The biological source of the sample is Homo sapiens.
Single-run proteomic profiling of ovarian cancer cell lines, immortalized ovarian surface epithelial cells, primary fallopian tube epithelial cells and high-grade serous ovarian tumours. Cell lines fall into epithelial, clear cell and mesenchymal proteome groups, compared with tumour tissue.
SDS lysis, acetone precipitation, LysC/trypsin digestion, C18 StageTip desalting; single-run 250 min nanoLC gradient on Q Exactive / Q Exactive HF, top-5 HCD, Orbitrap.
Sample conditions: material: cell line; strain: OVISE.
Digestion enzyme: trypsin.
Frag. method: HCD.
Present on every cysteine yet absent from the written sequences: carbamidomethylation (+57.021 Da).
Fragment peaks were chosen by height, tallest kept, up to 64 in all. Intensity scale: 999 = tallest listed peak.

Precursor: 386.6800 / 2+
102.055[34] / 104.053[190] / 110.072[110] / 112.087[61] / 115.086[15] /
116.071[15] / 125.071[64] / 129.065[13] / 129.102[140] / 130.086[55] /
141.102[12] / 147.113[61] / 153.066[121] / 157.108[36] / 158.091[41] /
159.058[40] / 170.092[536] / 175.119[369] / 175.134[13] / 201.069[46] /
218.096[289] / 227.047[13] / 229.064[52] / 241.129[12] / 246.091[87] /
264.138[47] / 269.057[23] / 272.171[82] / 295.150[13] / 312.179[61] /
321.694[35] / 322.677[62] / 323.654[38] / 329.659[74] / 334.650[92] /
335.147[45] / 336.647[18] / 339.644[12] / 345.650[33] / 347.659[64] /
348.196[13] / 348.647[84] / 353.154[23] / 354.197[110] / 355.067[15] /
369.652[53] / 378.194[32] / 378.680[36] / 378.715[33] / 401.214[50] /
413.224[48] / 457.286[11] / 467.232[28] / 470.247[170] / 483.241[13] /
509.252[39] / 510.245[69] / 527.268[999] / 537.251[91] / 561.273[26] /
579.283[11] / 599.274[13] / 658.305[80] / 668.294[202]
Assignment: NMGGTHR (prob. 0.99)
PTMs: none
Elemental formula: C29H49N13O10S
Matched intensity: 52%
Backbone bonds with an ion: 6 of 6
Neutral mass: 771.345 Da
Residues the ladder does not order: none
Annotated peaks:
102.055[34] [?] / 104.053[190] [imm M] / 110.072[110] [imm H] / 112.087[61] [imm R-17] / 115.086[15] [?] /
116.071[15] [?] / 125.071[64] [?] / 129.065[13] [?] / 129.102[140] [?] / 130.086[55] [?] /
141.102[12] [?] / 147.113[61] [?] / 153.066[121] [?] / 157.108[36] [y1-18] / 158.091[41] [y1-17] /
159.058[40] [?] / 170.092[536] [?] / 175.119[369] [y1] / 175.134[13] [?] / 201.069[46] [?] /
218.096[289] [a2] / 227.047[13] [?] / 229.064[52] [b2-17] / 241.129[12] [?] / 246.091[87] [b2] /
264.138[47] [y5^2+] / 269.057[23] [?] / 272.171[82] [?] / 295.150[13] [y2-17] / 312.179[61] [y2] /
321.694[35] [?] / 322.677[62] [?] / 323.654[38] [?] / 329.659[74] [y6^2+] / 334.650[92] [?] /
335.147[45] [?] / 336.647[18] [?] / 339.644[12] [?] / 345.650[33] [?] / 347.659[64] [?] /
348.196[13] [?] / 348.647[84] [?] / 353.154[23] [int GGTH] / 354.197[110] [?] / 355.067[15] [?] /
369.652[53] [?] / 378.194[32] [?] / 378.680[36] [?] / 378.715[33] [?] / 401.214[50] [?] /
413.224[48] [y3] / 457.286[11] [?] / 467.232[28] [?] / 470.247[170] [y4] / 483.241[13] [?] /
509.252[39] [?] / 510.245[69] [y5-17] / 527.268[999] [y5] / 537.251[91] [?] / 561.273[26] [?] /
579.283[11] [?] / 599.274[13] [?] / 658.305[80] [y6] / 668.294[202] [?]